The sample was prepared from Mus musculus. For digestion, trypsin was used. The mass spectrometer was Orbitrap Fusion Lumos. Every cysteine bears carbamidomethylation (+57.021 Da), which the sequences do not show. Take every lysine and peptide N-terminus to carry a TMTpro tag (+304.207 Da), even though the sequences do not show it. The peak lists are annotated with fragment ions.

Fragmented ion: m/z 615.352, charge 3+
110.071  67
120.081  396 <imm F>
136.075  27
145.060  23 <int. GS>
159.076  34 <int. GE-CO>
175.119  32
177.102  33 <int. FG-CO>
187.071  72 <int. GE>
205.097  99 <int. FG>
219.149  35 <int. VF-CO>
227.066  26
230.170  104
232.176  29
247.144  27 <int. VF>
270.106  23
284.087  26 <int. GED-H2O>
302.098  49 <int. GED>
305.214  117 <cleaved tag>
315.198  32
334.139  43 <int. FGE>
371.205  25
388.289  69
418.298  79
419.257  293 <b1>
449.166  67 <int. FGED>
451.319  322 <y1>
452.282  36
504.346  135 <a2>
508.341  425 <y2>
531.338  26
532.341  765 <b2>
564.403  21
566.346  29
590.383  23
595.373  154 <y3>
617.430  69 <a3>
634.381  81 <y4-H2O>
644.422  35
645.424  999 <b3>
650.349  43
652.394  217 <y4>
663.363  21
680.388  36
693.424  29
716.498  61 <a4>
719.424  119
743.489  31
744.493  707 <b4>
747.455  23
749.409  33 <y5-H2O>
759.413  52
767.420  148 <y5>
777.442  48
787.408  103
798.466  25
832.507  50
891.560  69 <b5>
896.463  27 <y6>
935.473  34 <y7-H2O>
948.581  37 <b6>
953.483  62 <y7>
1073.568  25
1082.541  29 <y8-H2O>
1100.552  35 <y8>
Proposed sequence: NILVFGEDGSGK
ID confidence: very high, 99%
Mods: only the fixed ones
Calculated monoisotopic mass: 1843.0337 Da
Explained intensity: 82%
Cleavages seen: 11 of 11
Protein's organism: Mus musculus
Stretches of unproven order: none